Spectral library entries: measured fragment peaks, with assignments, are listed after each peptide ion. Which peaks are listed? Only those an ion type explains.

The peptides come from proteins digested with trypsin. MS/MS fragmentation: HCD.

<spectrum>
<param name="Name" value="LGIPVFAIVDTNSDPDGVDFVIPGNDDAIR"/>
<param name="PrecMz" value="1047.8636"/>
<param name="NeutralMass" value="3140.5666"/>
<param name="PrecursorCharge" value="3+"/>
<mzs>235.107 263.102 270.108 344.197 359.239 362.171 367.233 369.176 384.153 415.234 429.208 474.263 480.318 484.204 485.754 499.178 528.318 627.384 698.425 703.338 760.360 783.514 811.504 840.386 850.426 857.410 910.579 970.496 1025.594 1069.568 1216.626 1331.652 1442.748</mzs>
<intensities>2 4 4 3 7 1 1 3 1 8 11 7 5 13 3 1 4 5 12 3 7 3 8 4 2 100 5 21 1 8 3 9 7</intensities>
<ann>"DF-CO internal" "DF internal" "PDG internal" "PVF internal" "y3" "VDF internal" "GIPV internal" "PDGV internal" "PGND internal" "PVFA internal" "y8++" "y4" "b5" "PDGVD internal" "y9++" "PGNDD internal" "PVFAI internal" "b6" "b7" "y6" "y7" "a8" "b8" "y8-NH3" "y16++" "y8" "b9" "y9" "b10" "y10" "y11" "y12" "b14"</ann>
</spectrum>
ID confidence: very strong